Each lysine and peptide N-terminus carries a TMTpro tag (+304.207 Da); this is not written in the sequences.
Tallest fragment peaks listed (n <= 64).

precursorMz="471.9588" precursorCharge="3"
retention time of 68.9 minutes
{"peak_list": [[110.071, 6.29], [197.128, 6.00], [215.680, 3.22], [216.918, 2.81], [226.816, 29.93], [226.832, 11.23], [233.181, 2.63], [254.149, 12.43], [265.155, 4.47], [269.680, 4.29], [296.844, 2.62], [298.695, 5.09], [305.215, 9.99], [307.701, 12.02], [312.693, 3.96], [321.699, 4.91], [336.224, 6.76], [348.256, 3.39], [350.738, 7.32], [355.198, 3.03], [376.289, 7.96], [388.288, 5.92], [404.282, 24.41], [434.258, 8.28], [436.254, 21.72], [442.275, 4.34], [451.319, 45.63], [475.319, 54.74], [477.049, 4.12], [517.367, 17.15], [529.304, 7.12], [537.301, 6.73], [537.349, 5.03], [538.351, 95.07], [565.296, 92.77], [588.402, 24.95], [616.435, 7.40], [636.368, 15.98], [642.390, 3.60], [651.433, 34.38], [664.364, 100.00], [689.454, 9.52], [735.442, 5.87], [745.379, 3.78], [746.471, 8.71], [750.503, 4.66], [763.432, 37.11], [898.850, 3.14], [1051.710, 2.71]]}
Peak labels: 451.319: y_1, 538.351: y_2, 269.680: y_2^2, 651.433: y_3, 750.503: y_4, 436.254: b_1, 565.296: b_2, 664.364: b_3, 763.432: b_4, 537.301: a_2, 636.368: a_3, 735.442: a_4, 305.215: intact tag
Sequence: MEVVLSK (confidence 99%)
Calculated mass: 1412.8558 Da
Bonds covered: 6 of 6
Precursor neutral mass: 1412.855 Da
Order not shown by the fragments: none

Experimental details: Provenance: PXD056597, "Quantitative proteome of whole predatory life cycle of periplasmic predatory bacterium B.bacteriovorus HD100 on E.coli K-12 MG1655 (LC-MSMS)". The analysed material came from Bdellovibrio bacteriovorus HD100. The sample: strain: HD100 and K-12 MG1655; material: cell pellet; genotype: wild type; medium: Ca/HEPES buffer. enzyme=trypsin. The instrument used was Orbitrap Fusion Lumos.